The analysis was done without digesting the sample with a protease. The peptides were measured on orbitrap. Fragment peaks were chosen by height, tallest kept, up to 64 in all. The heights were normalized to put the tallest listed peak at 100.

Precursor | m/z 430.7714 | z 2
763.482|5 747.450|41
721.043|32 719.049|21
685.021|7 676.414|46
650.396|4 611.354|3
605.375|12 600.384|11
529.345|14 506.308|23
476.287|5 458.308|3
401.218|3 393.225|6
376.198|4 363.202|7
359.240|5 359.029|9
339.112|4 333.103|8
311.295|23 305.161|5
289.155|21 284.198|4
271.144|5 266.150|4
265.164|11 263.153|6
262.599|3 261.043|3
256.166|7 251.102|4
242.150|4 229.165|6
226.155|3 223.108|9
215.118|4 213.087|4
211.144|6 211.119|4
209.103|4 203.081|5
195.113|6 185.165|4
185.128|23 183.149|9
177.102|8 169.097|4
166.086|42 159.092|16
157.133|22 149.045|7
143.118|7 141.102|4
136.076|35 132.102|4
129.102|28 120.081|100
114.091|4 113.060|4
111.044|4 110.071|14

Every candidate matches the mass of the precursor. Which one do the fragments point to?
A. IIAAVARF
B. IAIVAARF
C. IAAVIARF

Candidate C, IAAVIARF. Counting the matched b and y ions gives 3 for A, 5 for B and 8 for C.

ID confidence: near certain, 99%
Matched peaks:
mz,ion
120.081,immonium F
157.133,a2
166.086,y1
185.128,b2
242.150,int. AAV
256.166,b3
284.198,int. AVI
305.161,y2-NH3
376.198,y3-NH3
393.225,y3
506.308,y4
605.375,y5
676.414,y6
747.450,y7